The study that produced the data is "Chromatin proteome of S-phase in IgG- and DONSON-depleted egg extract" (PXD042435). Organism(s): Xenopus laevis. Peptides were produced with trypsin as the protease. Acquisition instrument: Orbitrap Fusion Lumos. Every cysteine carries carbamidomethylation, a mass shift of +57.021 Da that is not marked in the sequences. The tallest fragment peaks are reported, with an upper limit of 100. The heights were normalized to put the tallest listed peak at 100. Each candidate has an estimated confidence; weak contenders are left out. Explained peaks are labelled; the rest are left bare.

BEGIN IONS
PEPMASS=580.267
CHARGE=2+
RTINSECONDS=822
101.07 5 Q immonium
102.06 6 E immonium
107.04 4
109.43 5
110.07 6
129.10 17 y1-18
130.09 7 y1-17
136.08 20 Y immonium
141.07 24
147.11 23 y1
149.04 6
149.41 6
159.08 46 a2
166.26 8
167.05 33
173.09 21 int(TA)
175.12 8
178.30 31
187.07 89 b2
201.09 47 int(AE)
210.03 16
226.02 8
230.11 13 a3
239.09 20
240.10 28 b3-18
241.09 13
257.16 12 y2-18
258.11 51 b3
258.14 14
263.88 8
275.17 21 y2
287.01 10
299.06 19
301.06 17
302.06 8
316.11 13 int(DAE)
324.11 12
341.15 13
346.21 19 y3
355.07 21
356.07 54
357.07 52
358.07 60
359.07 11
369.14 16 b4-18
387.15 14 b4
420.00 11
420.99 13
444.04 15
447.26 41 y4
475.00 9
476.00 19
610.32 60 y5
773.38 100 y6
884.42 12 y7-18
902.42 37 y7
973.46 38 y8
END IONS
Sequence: ADAEYYTAQK - 0.99
Theoretical neutral mass: 1158.5193 Da | Matched intensity: 58% | Bonds covered: 8 of 9 | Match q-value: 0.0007 | Source protein: Erlin-2-B (erlin2-b, Q6DKC0) | Residues: 258-267 | Taxon: Xenopus laevis | Neutral mass: 1158.519 Da